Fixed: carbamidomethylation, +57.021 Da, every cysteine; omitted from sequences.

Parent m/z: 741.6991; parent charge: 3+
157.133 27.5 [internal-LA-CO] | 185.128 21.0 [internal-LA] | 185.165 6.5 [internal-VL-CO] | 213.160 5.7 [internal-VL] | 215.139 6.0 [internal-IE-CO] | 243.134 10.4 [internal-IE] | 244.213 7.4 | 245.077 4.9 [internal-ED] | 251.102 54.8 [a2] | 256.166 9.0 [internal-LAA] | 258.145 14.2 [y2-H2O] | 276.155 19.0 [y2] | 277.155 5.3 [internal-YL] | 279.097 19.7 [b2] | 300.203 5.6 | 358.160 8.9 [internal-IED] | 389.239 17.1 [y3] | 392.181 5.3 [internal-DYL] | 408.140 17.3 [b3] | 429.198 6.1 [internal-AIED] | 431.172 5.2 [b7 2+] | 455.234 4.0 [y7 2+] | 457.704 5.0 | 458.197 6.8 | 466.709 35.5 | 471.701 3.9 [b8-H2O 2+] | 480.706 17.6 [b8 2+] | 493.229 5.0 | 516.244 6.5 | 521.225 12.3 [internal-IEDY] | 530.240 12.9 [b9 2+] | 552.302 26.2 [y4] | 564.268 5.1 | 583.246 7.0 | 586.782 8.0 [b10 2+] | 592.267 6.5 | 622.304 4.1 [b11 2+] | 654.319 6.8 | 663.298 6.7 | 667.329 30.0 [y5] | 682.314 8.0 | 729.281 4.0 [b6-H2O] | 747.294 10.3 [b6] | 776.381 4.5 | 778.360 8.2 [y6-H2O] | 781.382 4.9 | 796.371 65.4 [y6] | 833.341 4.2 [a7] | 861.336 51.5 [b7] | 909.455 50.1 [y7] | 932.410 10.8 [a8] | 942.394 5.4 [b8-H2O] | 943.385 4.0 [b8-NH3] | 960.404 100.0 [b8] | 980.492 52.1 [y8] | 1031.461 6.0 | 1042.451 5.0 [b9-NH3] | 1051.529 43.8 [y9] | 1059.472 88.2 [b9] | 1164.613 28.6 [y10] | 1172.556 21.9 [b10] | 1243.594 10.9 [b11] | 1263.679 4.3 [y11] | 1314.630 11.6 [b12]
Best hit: DYETTHNVVLAAIEDYLEK
Confidence in the match: firm
Other contenders: none
Modifications: none | Molecular formula: C99H151N23O35 | Precursor mass error: +0.5 ppm | Bond coverage: 14 of 18 | Source protein: small monomeric GTPase (EHI_013650, B1N5I9) | Protein's organism: Entamoeba histolytica | Neutral mass: 2222.075 Da | Order taken from the database: D1-Y2, T4-H6, E18-K19

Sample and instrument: Species sampled: Entamoeba histolytica HM-1:IMSS. The study asks which proteins bind the Rho small GTPase EhRacM, a negative regulator of macropinocytosis in Entamoeba histolytica. HA-tagged EhRacM and an empty HA vector (mock) were expressed in trophozoites, crosslinked, and immunoprecipitated with anti-HA. Three independent co-IP pairs were analysed by shotgun proteomics. Sample details: strain: HM-1:IMSS; material: trophozoites; genotype: empty vector (pEhEx-HA mock); treatment: DSP crosslinking; medium: BIS medium; extract: anti-HA co-immunoprecipitation eluate. Proteins were subjected to digestion with trypsin. Mass spectrometer used: Orbitrap Fusion Lumos.